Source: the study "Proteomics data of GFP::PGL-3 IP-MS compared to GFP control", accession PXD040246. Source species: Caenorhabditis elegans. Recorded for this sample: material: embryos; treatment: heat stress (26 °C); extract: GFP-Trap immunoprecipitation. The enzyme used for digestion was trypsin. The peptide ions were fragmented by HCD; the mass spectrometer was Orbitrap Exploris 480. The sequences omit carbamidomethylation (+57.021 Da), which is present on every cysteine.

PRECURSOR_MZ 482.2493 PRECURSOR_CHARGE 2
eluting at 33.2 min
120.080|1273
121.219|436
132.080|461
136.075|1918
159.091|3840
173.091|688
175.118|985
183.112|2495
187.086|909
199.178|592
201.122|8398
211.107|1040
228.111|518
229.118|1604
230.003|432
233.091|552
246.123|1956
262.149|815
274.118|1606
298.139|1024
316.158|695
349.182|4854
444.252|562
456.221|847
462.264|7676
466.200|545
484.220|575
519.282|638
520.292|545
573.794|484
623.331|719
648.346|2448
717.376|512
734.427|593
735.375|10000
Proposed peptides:
- EVSWLSSR	secure
Molecular formula: C42H66N12O14
Monoisotopic mass: 962.4821 Da
Precursor error: +2.0 ppm
Explained intensity: 76%
From protein: Kinetochore-associated protein rod-1 (rod-1, Q20849)
Protein's organism: Caenorhabditis elegans
Precursor neutral mass: 962.484 Da
Stretches of unproven order: E1-V2
Fragment ions:
| m/z | ion |
|---|---|
| 735.375 | y6 |
| 201.122 | a2 |
| 462.264 | y4 |
| 349.182 | y3 |
| 159.091 | Imm-W |
| 648.346 | y5 |
| 246.123 | SW-CO internal |
| 274.118 | SW internal |
| 229.118 | b2 |
| 211.107 | b2-H2O |
| 298.139 | b3-H2O |
| 175.118 | y1 |
| 262.149 | y2 |
| 316.158 | y5-NH3++ |
| 484.220 | b4-H2O |
| 444.252 | y4-H2O |